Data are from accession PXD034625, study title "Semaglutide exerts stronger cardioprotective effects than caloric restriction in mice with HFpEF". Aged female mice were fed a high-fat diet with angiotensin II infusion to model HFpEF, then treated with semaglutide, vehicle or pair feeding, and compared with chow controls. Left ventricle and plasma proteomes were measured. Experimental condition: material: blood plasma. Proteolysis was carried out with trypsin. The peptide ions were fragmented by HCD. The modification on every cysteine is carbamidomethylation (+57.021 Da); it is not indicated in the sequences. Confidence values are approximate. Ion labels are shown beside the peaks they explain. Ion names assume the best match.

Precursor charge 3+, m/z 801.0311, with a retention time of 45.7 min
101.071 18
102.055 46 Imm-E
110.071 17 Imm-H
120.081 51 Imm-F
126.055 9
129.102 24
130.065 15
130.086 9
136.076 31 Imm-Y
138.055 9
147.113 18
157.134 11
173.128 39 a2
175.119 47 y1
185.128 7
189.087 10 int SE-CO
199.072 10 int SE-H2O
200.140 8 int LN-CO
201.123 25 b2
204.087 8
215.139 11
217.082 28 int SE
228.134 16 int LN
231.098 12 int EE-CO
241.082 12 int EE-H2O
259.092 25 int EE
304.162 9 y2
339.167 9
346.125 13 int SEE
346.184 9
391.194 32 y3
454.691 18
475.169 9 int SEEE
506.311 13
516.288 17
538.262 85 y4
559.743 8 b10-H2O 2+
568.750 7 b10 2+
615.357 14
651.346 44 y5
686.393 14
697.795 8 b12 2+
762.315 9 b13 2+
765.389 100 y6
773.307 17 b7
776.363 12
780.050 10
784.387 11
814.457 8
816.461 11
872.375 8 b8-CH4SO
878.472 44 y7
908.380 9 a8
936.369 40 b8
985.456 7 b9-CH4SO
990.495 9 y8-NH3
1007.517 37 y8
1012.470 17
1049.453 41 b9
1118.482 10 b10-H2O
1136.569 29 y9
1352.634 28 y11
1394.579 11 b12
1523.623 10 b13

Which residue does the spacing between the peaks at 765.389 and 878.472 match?
With a residue mass of 113.084, leucine or isoleucine (L/I) matches the gap of 113.083.

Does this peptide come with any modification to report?
Reportable modification: yes; oxidation on M3.

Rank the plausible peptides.
TVM[Oxidation]AHGCYLSEEELNIFSER [high, 99%]

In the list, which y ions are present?
y1, y2, y3, y4, y5, y6, y7, y8, y9 and y11.